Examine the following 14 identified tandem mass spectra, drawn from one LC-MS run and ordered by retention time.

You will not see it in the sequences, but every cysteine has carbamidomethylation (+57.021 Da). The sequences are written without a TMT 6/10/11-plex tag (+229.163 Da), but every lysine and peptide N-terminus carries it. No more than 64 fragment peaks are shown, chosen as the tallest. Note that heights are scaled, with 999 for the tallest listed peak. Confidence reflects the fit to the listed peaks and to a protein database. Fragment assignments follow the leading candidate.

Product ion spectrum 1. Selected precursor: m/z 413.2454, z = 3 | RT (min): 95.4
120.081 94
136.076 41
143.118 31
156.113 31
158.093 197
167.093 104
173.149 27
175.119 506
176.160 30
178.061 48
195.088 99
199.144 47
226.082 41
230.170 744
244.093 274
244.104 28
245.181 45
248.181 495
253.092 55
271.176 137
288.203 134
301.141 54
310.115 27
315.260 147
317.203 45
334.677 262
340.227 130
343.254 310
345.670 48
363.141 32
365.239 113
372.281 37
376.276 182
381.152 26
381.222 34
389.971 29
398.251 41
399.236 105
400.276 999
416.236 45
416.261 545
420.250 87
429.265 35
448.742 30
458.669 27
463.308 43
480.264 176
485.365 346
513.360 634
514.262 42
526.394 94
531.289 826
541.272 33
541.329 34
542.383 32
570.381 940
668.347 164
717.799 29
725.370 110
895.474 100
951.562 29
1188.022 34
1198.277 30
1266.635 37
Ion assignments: 175.119: y(1) +R, 288.203: y(2) +I, 416.261: y(3) +Q, 531.289: y(4) +N(+0.98), 668.347: y(5) +H, 334.677: y(5)^2+, 725.370: y(6) +G, 895.474: y(8) +GL, 343.254: b(1) +L, 400.276: b(2) +G, 513.360: b(3) +L, 570.381: b(4) +G, 158.093: y(1)-NH3, 271.176: y(2)-NH3, 398.251: y(3)-H2O, 399.236: y(3)-NH3, 514.262: y(4)-NH3, 315.260: a(1), 372.281: a(2), 485.365: a(3), 542.383: a(4), 167.093: int(GH-CO), 195.088: int(GH), 244.093: int(N(+0.98)Q), 253.092: int(HN(+0.98)), 310.115: int(GHN(+0.98)), 381.152: int(HN(+0.98)Q), 230.170: cleaved tag
Candidates, best first:
  LGLGHN(+0.98)QIR, probability 0.99
Protein's organism: Homo sapiens

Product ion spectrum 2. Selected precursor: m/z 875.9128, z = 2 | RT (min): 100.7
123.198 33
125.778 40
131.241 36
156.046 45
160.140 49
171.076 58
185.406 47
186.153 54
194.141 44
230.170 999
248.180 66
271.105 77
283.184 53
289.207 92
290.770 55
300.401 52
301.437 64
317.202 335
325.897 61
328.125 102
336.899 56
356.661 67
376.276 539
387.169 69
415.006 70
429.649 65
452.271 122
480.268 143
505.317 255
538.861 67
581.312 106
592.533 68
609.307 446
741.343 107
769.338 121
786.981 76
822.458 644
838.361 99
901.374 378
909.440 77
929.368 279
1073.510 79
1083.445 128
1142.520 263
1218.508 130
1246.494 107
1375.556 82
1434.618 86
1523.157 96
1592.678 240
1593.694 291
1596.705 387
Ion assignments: 376.276: y(1) +K, 505.317: y(2) +E, 822.458: y(5) +PGY, 1142.520: y(7) +CC, 1434.618: y(9) +YE, 317.202: b(1) +S, 480.268: b(2) +Y, 609.307: b(3) +E, 769.338: b(4) +C, 929.368: b(5) +C, 1083.445: b(7) +PG, 1246.494: b(8) +Y, 1375.556: b(9) +E, 289.207: a(1), 452.271: a(2), 581.312: a(3), 741.343: a(4), 901.374: a(5), 1218.508: a(8), 230.170: cleaved tag
Candidates, best first:
  SYECCPGYEK, probability 0.99
Protein's organism: Homo sapiens

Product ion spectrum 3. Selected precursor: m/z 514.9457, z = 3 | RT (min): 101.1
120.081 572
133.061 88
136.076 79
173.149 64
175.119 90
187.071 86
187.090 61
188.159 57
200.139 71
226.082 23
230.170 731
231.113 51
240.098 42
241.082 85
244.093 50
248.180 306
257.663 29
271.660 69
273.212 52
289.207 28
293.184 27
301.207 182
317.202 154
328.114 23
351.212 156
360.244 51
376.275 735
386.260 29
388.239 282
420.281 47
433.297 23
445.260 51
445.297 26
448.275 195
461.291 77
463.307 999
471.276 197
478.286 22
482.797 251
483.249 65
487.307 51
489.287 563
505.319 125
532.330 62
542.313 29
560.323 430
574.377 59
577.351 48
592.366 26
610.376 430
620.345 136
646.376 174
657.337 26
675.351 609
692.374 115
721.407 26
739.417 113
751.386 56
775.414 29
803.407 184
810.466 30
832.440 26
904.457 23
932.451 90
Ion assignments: 376.275: y(1) +K, 463.307: y(2) +S, 610.376: y(3) +F, 739.417: y(4) +E, 317.202: b(1) +S, 388.239: b(2) +A, 489.287: b(3) +T, 560.323: b(4) +A, 675.351: b(5) +D, 803.407: b(6) +Q, 932.451: b(7) +E, 445.297: y(2)-H2O, 592.366: y(3)-H2O, 721.407: y(4)-H2O, 471.276: b(3)-H2O, 542.313: b(4)-H2O, 657.337: b(5)-H2O, 289.207: a(1), 360.244: a(2), 461.291: a(3), 532.330: a(4), 775.414: a(6), 904.457: a(7), 187.071: int(AD), 244.093: int(DQ), 120.081: imm(F), 230.170: cleaved tag
Candidates, best first:
  SATADQEFSK with an M+1 precursor, probability 0.99
Protein's organism: Homo sapiens

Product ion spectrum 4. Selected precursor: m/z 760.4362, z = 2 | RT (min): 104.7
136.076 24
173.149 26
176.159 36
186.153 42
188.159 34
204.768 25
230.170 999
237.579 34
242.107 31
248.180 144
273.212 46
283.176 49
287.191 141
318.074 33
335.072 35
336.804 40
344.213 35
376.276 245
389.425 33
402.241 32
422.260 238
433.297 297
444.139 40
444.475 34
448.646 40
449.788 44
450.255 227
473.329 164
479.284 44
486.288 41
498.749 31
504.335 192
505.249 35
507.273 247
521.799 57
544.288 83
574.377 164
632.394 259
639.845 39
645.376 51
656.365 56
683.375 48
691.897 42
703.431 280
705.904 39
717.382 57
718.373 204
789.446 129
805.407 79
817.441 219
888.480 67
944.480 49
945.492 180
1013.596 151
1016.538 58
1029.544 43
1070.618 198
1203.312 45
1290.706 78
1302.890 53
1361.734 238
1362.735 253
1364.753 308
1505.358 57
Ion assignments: 376.276: y(1) +K, 433.297: y(2) +G, 504.335: y(3) +A, 632.394: y(5) +GA, 703.431: y(6) +A, 1013.596: y(10), 1070.618: y(11) +G, 287.191: b(1) +G, 450.255: b(2) +Y, 507.273: b(3) +G, 718.373: b(6) +PGG, 817.441: b(7) +V, 888.480: b(8) +A, 945.492: b(9) +G, 1016.538: b(10) +A, 422.260: a(2), 479.284: a(3), 789.446: a(7), 136.076: imm(Y), 230.170: cleaved tag
Candidates, best first:
  GYGPGGVAGAAGK, probability 0.99
Protein's organism: Homo sapiens

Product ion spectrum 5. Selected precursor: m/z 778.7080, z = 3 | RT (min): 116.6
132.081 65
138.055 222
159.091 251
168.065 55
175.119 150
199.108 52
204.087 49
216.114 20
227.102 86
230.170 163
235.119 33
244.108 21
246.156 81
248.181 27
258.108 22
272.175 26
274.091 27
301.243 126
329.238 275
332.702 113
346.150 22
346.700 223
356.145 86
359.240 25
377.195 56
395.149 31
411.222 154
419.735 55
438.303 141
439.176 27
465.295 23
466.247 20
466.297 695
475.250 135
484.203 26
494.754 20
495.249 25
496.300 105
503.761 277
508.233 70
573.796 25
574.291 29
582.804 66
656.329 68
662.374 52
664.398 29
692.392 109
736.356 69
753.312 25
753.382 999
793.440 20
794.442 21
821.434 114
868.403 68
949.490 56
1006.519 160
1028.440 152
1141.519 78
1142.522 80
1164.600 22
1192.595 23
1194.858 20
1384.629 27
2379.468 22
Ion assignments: 175.119: y(1) +R, 246.156: y(2) +A, 359.240: y(3) +L, 496.300: y(4) +H, 656.329: y(5) +C, 753.382: y(6) +P, 377.195: y(6)^2+, 868.403: y(7) +D, 1028.440: y(8) +C, 1141.519: y(9) +I, 1384.629: y(11) +GW, 329.238: b(1) +V, 466.297: b(2) +H, 692.392: b(4) +PE, 346.700: b(4)^2+, 821.434: b(5) +E, 411.222: b(5)^2+, 949.490: b(6) +Q, 475.250: b(6)^2+, 1006.519: b(7) +G, 503.761: b(7)^2+, 1192.595: b(8) +W, 736.356: y(6)-NH3, 466.247: b(6)-H2O^2+, 494.754: b(7)-H2O^2+, 495.249: b(7)-NH3^2+, 301.243: a(1), 438.303: a(2), 664.398: a(4), 793.440: a(5), 1164.600: a(8), 199.108: int(PE-CO), 216.114: int(GW-CO), 227.102: int(PE), 235.119: int(HP), 244.108: int(GW), 258.108: int(EQ), 356.145: int(PEE), 395.149: int(PCH), 484.203: int(PEEQ), 508.233: int(PCHL), 159.091: imm(W), 230.170: cleaved tag, 794.442: a(5) 13C, 1142.522: y(9) 13C
Candidates, best first:
  VHPEEQGWICDPCHLAR with an M+1 precursor, probability 0.99
Protein's organism: Homo sapiens

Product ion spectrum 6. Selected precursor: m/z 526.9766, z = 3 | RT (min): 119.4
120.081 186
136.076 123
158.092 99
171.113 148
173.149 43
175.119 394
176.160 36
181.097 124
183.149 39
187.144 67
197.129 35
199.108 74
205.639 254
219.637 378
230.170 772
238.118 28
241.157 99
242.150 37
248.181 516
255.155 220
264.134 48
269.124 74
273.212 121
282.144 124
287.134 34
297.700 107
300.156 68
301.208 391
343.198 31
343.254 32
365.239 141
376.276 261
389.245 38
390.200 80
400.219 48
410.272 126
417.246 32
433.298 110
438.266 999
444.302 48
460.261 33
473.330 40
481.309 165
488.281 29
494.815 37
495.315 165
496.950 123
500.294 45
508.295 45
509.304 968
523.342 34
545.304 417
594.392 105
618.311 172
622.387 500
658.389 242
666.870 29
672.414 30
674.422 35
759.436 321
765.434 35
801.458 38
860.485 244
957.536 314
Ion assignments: 175.119: y(1) +R, 417.246: y(3) +LE, 488.281: y(4) +A, 545.304: y(5) +G, 658.389: y(6) +L, 759.436: y(7) +T, 860.485: y(8) +T, 957.536: y(9) +P, 301.208: b(1) +A, 438.266: b(2) +H, 219.637: b(2)^2+, 509.304: b(3) +A, 255.155: b(3)^2+, 622.387: b(4) +L, 158.092: y(1)-NH3, 287.134: y(2)-NH3, 400.219: y(3)-NH3, 273.212: a(1), 410.272: a(2), 481.309: a(3), 594.392: a(4), 171.113: int(LG), 181.097: int(PT-H2O), 199.108: int(PT), 242.150: int(LGA), 282.144: int(PTT-H2O), 300.156: int(PTT), 343.198: int(TLGA), 230.170: cleaved tag
Candidates, best first:
  AHALPTTLGALER, probability 0.99
Protein's organism: Homo sapiens

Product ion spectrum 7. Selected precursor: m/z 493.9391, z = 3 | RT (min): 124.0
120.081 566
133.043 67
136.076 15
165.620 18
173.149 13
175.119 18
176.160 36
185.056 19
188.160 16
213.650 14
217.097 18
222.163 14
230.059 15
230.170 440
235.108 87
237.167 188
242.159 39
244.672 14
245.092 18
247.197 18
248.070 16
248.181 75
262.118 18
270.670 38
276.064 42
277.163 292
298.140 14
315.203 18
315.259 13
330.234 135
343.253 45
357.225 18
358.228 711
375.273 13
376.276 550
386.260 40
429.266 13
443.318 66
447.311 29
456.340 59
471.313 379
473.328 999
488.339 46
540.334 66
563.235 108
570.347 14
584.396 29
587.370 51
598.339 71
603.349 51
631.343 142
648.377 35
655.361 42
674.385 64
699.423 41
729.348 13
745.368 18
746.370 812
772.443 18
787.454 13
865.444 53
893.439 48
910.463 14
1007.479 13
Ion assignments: 376.276: y(1) +K, 473.328: y(2) +P, 237.167: y(2)^2+, 587.370: y(3) +N, 358.228: b(1) +Q, 471.313: b(2) +L, 631.343: b(3) +C, 746.370: b(4) +D, 893.439: b(5) +F, 1007.479: b(6) +N, 570.347: y(3)-NH3, 729.348: b(4)-NH3, 330.234: a(1), 443.318: a(2), 603.349: a(3), 865.444: a(5), 248.070: int(CD-CO), 262.118: int(FN), 276.064: int(CD), 120.081: imm(F), 133.043: imm(C(cam)), 230.170: cleaved tag
Candidates, best first:
  QLCDFNPK, probability 0.99
Protein's organism: Homo sapiens

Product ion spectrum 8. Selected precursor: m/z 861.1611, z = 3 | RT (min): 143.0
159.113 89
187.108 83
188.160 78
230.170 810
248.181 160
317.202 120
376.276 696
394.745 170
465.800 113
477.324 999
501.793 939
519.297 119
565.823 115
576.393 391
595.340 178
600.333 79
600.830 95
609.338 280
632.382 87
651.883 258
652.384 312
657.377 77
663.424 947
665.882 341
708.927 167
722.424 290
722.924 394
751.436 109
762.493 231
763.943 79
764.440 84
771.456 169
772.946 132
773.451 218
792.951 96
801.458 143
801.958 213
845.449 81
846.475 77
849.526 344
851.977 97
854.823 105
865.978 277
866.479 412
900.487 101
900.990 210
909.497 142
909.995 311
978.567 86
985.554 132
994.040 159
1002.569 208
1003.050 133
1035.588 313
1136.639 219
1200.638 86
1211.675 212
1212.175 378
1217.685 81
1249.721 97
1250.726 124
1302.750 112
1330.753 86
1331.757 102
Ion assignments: 376.276: y(1) +K, 477.324: y(2) +T, 576.393: y(3) +V, 663.424: y(4) +S, 762.493: y(5) +V, 849.526: y(6) +S, 978.567: y(7) +E, 1035.588: y(8) +G, 1136.639: y(9) +T, 1249.721: y(10) +L, 317.202: b(1) +S, 519.297: b(3) +TT, 632.382: b(4) +L, 394.745: b(5)^2+ +R, 1002.569: b(7) +VD, 501.793: b(7)^2+, 565.823: b(8)^2+ +Q, 609.338: b(9)^2+ +S, 1330.753: b(10) +I, 665.882: b(10)^2+, 722.424: b(11)^2+ +L, 772.946: b(12)^2+ +T, 801.458: b(13)^2+ +G, 865.978: b(14)^2+ +E, 909.497: b(15)^2+ +S, 771.456: b(5)-NH3, 985.554: b(7)-NH3, 1200.638: b(9)-NH3, 600.333: b(9)-H2O^2+, 600.830: b(9)-NH3^2+, 763.943: b(12)-H2O^2+, 764.440: b(12)-NH3^2+, 792.951: b(13)-NH3^2+, 900.487: b(15)-H2O^2+, 994.040: b(17)-NH3^2+, 1302.750: a(10), 854.823: parent-NH3^3+, 159.113: int(SV-CO), 187.108: int(SV), 230.170: cleaved tag, 722.924: b(11)^2+ 13C, 773.451: b(12)^2+ 13C, 801.958: b(13)^2+ 13C, 866.479: b(14)^2+ 13C, 900.990: b(15)-H2O^2+ 13C, 909.995: b(15)^2+ 13C, 1250.726: y(10) 13C, 1331.757: b(10) 13C
Candidates, best first:
  STTLRVDQSILTGESVSVTK with an M+2 precursor, probability 0.99
Protein's organism: Homo sapiens

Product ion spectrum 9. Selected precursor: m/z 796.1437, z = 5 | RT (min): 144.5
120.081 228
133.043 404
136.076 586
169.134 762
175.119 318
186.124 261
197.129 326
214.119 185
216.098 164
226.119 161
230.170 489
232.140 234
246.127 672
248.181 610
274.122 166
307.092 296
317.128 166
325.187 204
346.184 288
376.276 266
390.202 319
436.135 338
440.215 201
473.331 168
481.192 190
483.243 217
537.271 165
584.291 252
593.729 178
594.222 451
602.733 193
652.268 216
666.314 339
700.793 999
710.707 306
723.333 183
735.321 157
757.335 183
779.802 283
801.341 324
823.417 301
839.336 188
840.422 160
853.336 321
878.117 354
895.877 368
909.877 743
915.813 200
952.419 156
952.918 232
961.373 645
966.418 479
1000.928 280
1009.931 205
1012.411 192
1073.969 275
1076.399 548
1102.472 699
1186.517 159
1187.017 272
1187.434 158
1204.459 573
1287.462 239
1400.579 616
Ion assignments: 175.119: y(1) +R, 232.140: y(2) +G, 346.184: y(3) +N, 483.243: y(4) +H, 584.291: y(5) +T, 801.341: y(7) +GC, 961.373: y(8) +C, 481.192: y(8)^2+, 1076.399: y(9) +D, 1204.459: y(10) +Q, 602.733: y(10)^2+, 652.268: y(11)^2+ +V, 1400.579: y(12) +P, 700.793: y(12)^2+, 757.335: y(13)^2+ +I, 390.202: b(1) +C, 537.271: b(2) +F, 666.314: b(3) +E, 723.333: b(4) +G, 1012.411: b(6) +CE, 1287.462: b(8) +CD, 779.802: b(10)^2+ +DR, 853.336: b(11)^2+ +F, 909.877: b(12)^2+ +L, 966.418: b(13)^2+ +L, 1009.931: b(14)^2+ +S, 1073.969: b(15)^2+ +Q, 1102.472: b(16)^2+ +G, 1187.434: y(10)-NH3, 593.729: y(10)-H2O^2+, 594.222: y(10)-NH3^2+, 1000.928: b(14)-H2O^2+, 169.134: int(PV-CO), 197.129: int(PV), 216.098: int(SQ), 246.127: int(CI-CO), 274.122: int(CI), 317.128: int(GVC), 325.187: int(PVQ), 440.215: int(PVQD), 120.081: imm(F), 133.043: imm(C(cam)), 230.170: cleaved tag
Candidates, best first:
  CFEGCECDDRFLLSQGVCIPVQDCGCTHNGR with an M+1 precursor, probability 0.99
Protein's organism: Homo sapiens

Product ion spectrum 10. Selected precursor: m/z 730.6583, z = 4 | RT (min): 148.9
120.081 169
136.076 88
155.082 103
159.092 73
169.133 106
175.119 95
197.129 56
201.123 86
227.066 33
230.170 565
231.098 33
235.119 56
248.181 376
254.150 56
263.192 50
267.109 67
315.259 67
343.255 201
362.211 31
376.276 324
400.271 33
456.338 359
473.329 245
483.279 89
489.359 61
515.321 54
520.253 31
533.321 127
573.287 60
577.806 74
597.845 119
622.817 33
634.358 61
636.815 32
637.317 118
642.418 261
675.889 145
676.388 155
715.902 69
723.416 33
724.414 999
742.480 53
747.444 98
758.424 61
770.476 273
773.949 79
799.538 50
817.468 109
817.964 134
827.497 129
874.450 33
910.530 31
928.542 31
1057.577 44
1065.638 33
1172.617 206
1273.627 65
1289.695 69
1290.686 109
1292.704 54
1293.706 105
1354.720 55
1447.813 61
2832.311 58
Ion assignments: 376.276: y(1) +K, 473.329: y(2) +P, 799.538: y(5) +ARV, 400.271: y(5)^2+, 1065.638: y(7) +HE, 533.321: y(7)^2+, 597.845: y(8)^2+ +E, 675.889: y(10)^2+ +GV, 1447.813: y(11) +P, 724.414: y(11)^2+, 483.279: y(11)^3+, 773.949: y(12)^2+ +V, 817.468: y(13)^2+ +S, 343.255: b(1) +I, 456.338: b(2) +L, 642.418: b(3) +W, 770.476: b(4) +Q, 827.497: b(5) +G, 928.542: b(6) +T, 1172.617: b(8) +ED, 715.902: y(11)-NH3^2+, 910.530: b(6)-H2O, 1354.720: b(10)-H2O, 315.259: a(1), 742.480: a(4), 155.082: int(PG), 169.133: int(VP-CO), 197.129: int(VP), 201.123: int(LS), 231.098: int(TE), 254.150: int(VPG), 267.109: int(EH), 520.253: int(PGVEH), 159.092: imm(W), 230.170: cleaved tag, 676.388: y(10)^2+ 13C, 817.964: y(13)^2+ 13C
Candidates, best first:
  ILWQGTEDLSVPGVEHEARVPK with an M+1 precursor, probability 0.99
Protein's organism: Homo sapiens

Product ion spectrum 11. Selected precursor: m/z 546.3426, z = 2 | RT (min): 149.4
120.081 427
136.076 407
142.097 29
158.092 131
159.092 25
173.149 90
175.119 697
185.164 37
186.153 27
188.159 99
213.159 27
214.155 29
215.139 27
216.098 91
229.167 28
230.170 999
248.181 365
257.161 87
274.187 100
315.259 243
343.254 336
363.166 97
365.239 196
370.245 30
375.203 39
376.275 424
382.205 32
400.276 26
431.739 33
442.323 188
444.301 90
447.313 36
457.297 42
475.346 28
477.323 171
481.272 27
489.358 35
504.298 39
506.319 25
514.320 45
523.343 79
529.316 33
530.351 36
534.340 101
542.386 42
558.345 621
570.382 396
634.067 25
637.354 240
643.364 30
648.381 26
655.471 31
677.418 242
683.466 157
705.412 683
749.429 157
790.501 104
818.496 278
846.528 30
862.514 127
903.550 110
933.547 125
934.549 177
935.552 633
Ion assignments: 175.119: y(1) +R, 274.187: y(2) +V, 534.340: y(4) +FL, 648.381: y(5) +N, 749.429: y(6) +T, 343.254: b(1) +L, 444.301: b(2) +T, 558.345: b(3) +N, 705.412: b(4) +F, 818.496: b(5) +L, 158.092: y(1)-NH3, 257.161: y(2)-NH3, 370.245: y(3)-NH3, 315.259: a(1), 530.351: a(3), 677.418: a(4), 790.501: a(5), 363.166: int(TNF), 375.203: int(NFL), 120.081: imm(F), 230.170: cleaved tag
Candidates, best first:
  LTNFLVR, probability 0.99
Protein's organism: Homo sapiens

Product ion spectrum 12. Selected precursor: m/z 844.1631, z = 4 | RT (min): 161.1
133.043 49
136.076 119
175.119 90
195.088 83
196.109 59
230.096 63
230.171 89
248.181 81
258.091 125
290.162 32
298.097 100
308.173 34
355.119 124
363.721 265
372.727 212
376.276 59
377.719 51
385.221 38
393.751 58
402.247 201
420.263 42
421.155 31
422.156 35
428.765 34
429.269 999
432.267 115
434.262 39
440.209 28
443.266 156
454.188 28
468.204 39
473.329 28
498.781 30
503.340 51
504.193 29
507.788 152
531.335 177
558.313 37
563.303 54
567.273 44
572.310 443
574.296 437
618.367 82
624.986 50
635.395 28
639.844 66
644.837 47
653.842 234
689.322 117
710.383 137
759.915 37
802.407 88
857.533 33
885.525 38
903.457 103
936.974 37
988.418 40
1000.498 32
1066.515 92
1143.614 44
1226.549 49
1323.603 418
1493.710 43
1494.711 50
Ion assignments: 175.119: y(1) +R, 402.247: y(3) +NI, 574.296: y(5) +GD, 689.322: y(6) +D, 802.407: y(7) +L, 903.457: y(8) +T, 1066.515: y(9) +Y, 1226.549: y(10) +C, 1323.603: y(11) +P, 1493.710: y(13) +GI, 432.267: b(2) +TT, 531.335: b(3) +V, 618.367: b(4) +S, 385.221: y(3)-NH3, 885.525: b(7)-CH4SO, 1143.614: b(9)-CH4SO, 503.340: a(3), 308.173: int(HGI), 355.119: int(CHG), 421.155: int(PCY), 422.156: int(EEY), 454.188: int(VCHG), 468.204: int(CHGI), 133.043: imm(C(cam)), 136.076: imm(Y), 230.171: cleaved tag, 1494.711: y(13) 13C
Candidates, best first:
  TTVSM(+15.99)ALEEYLVCHGIPCYTLDGDNIR with an M+1 precursor, probability 0.90
Protein's organism: Homo sapiens

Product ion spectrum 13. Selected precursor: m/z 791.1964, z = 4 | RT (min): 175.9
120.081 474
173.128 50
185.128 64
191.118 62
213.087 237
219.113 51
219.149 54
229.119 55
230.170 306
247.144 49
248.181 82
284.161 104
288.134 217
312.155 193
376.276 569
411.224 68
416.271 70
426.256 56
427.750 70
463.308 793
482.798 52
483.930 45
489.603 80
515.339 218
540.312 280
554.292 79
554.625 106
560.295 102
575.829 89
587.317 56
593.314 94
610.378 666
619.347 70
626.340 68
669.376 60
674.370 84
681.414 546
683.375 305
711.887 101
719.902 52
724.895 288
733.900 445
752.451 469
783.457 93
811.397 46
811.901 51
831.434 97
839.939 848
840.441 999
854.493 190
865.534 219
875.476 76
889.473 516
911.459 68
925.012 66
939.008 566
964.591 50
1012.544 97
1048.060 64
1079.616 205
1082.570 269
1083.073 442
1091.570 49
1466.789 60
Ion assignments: 376.276: y(1) +K, 463.308: y(2) +S, 610.378: y(3) +F, 681.414: y(4) +A, 752.451: y(5) +A, 865.534: y(6) +L, 426.256: b(6)^2+, 964.591: b(7) +I, 482.798: b(7)^2+, 1079.616: b(8) +D, 540.312: b(8)^2+, 575.829: b(9)^2+ +A, 619.347: b(10)^2+ +S, 683.375: b(11)^2+ +Q, 1466.789: b(12) +T, 733.900: b(12)^2+, 489.603: b(12)^3+, 839.939: b(14)^2+ +PD, 560.295: b(14)^3+, 889.473: b(15)^2+ +V, 593.314: b(15)^3+, 939.008: b(16)^2+ +V, 626.340: b(16)^3+, 1012.544: b(17)^2+ +F, 1048.060: b(18)^2+ +A, 1091.570: b(19)^2+ +S, 674.370: b(11)-H2O^2+, 724.895: b(12)-H2O^2+, 831.434: b(14)-NH3^2+, 1082.570: b(19)-H2O^2+, 1083.073: b(19)-NH3^2+, 185.128: int(AI), 191.118: int(FA-CO), 213.087: int(PD), 219.113: int(FA), 219.149: int(VF-CO), 229.119: int(ID), 247.144: int(VF), 312.155: int(PDV), 411.224: int(PDVV), 120.081: imm(F), 230.170: cleaved tag, 840.441: b(14)^2+ 13C
Candidates, best first:
  RGIHSAIDASQTPDVVFASILAAFSK with an M+2 precursor, probability 0.99
Protein's organism: Homo sapiens

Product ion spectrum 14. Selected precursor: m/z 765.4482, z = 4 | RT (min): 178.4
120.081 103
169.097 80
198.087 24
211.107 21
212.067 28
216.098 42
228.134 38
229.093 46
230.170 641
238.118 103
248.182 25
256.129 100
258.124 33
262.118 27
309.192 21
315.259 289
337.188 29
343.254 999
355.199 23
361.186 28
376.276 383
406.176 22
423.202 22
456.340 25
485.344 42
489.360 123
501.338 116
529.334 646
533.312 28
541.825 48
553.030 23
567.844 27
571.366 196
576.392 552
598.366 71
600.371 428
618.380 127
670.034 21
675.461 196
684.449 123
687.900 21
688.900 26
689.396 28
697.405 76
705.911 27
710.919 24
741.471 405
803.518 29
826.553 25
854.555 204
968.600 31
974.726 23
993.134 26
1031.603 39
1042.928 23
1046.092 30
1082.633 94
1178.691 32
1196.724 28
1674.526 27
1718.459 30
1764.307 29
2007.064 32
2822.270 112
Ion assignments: 376.276: y(1) +K, 489.360: y(2) +L, 576.392: y(3) +S, 675.461: y(4) +V, 803.518: y(5) +Q, 1031.603: y(7) +NN, 343.254: b(1) +I, 456.340: b(2) +I, 571.366: b(3) +D, 684.449: b(4) +L, 741.471: b(5) +G, 854.555: b(6) +L, 968.600: b(7) +N, 1082.633: b(8) +N, 315.259: a(1), 169.097: int(PA), 198.087: int(NT-H2O), 216.098: int(NT), 228.134: int(LN), 229.093: int(NN), 238.118: int(PAS-H2O), 256.129: int(PAS), 262.118: int(FN), 355.199: int(PASV), 361.186: int(VFN), 120.081: imm(F), 230.170: cleaved tag
Candidates, best first:
  IIDLGLNNLNTLPASVFNNQVSLK with an M+3 precursor, probability 0.99
Protein's organism: Homo sapiens

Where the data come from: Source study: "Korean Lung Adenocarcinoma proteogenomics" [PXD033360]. In terms of species, the sample is from Homo sapiens. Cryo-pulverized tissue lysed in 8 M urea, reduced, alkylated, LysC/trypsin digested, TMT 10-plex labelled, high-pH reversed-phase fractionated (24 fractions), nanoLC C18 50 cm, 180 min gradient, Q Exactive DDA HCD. Conditions of this sample: material: lung tissue; clinical group: never-smoker lung adenocarcinoma without EGFR or ALK alteration; extract: tryptic peptides, high-pH reversed-phase fraction, global proteome; fraction: 3. Proteins were cut into peptides with trypsin. Instrument used: Q Exactive. Fragmentation used: HCD.